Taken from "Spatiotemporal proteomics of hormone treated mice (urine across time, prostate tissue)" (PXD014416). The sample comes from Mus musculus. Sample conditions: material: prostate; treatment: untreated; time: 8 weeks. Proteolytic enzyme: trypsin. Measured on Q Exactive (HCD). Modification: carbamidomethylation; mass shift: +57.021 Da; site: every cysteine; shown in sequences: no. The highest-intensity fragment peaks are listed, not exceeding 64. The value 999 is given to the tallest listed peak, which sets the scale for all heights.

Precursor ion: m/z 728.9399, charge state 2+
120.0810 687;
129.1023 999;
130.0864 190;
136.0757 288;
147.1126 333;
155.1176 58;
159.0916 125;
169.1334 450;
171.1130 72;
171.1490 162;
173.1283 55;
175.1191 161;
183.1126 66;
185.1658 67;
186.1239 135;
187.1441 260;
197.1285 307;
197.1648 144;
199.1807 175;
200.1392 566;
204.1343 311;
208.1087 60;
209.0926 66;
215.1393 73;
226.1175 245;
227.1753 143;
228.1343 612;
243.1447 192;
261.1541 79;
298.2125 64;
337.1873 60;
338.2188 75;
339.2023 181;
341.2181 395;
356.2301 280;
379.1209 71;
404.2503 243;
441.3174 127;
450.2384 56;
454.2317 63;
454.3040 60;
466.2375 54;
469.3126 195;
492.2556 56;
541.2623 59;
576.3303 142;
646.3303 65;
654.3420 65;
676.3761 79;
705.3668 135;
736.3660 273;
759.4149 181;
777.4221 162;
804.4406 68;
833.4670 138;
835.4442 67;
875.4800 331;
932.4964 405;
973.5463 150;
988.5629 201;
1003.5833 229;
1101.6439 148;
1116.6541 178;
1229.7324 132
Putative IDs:
#1 NILIAVETASLGKK: low, 45%
#2 NILIAVETASIGKK: low, 45%
Mass alone cannot separate the I and L versions.
Precursor neutral mass: 1455.865 Da
Assignments under the best match:
120.0810 687 = ?;
129.1023 999 = y1-18;
130.0864 190 = y1-17;
136.0757 288 = ?;
147.1126 333 = y1;
155.1176 58 = ?;
159.0916 125 = ?;
169.1334 450 = ?;
171.1130 72 = ?;
171.1490 162 = ?;
173.1283 55 = ?;
175.1191 161 = ?;
183.1126 66 = ?;
185.1658 67 = ?;
186.1239 135 = ?;
187.1441 260 = ?;
197.1285 307 = ?;
197.1648 144 = ?;
199.1807 175 = ?;
200.1392 566 = a2;
204.1343 311 = ?;
208.1087 60 = ?;
209.0926 66 = ?;
215.1393 73 = ?;
226.1175 245 = ?;
227.1753 143 = ?;
228.1343 612 = b2;
243.1447 192 = ?;
261.1541 79 = ?;
298.2125 64 = internal-LIA;
337.1873 60 = ?;
338.2188 75 = ?;
339.2023 181 = ?;
341.2181 395 = b3;
356.2301 280 = ?;
379.1209 71 = ?;
404.2503 243 = ?;
441.3174 127 = ?;
450.2384 56 = ?;
454.2317 63 = ?;
454.3040 60 = b4;
466.2375 54 = ?;
469.3126 195 = ?;
492.2556 56 = ?;
541.2623 59 = ?;
576.3303 142 = ?;
646.3303 65 = ?;
654.3420 65 = ?;
676.3761 79 = ?;
705.3668 135 = ?;
736.3660 273 = ?;
759.4149 181 = ?;
777.4221 162 = ?;
804.4406 68 = ?;
833.4670 138 = y8;
835.4442 67 = ?;
875.4800 331 = ?;
932.4964 405 = ?;
973.5463 150 = ?;
988.5629 201 = ?;
1003.5833 229 = y10;
1101.6439 148 = ?;
1116.6541 178 = y11;
1229.7324 132 = y12